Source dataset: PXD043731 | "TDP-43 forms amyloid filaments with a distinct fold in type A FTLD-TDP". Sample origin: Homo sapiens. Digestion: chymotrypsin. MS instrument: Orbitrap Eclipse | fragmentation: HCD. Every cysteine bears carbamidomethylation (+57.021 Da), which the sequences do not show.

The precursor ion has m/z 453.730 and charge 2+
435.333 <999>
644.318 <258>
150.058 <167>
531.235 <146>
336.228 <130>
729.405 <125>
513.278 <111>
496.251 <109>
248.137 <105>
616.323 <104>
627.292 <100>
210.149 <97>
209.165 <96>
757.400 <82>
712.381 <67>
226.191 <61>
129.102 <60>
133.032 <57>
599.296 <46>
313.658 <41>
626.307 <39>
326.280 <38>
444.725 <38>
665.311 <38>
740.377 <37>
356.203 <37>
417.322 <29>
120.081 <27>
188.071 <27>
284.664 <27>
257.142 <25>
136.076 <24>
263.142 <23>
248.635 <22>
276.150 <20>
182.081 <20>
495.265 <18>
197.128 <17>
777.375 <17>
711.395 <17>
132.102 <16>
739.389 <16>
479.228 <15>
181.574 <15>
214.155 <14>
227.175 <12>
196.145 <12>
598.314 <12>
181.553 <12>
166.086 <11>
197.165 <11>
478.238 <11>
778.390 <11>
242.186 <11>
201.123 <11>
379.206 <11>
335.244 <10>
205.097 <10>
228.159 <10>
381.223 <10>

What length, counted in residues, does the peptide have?
Its length is 7 residues.

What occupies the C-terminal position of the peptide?
That is methionine (M).

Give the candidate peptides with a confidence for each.
QIRDMLM, probability 0.99

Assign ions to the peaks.
m/z 150.058: y1
m/z 214.155: a2
m/z 248.137: b4-18^2
m/z 257.142: b4^2
m/z 263.142: y2
m/z 313.658: b5-18^2
m/z 379.206: b6^2
m/z 381.223: b3-17
m/z 444.725: precursor-18^2
m/z 495.265: b4-18
m/z 496.251: b4-17
m/z 513.278: b4
m/z 616.323: a5
m/z 626.307: b5-18
m/z 627.292: b5-17
m/z 644.318: b5
m/z 665.311: y5
m/z 729.405: a6
m/z 739.389: b6-18
m/z 740.377: b6-17
m/z 757.400: b6
m/z 778.390: y6

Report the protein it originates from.
Dynamin-1 (DNM1, Q05193), residues 155 to 161.

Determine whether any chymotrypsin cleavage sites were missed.
1, on the C-terminal side of L6.

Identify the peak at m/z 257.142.
The peak at m/z 257.142 belongs to b4^2, i.e. the first 4 residues (QIRD), charge 2+.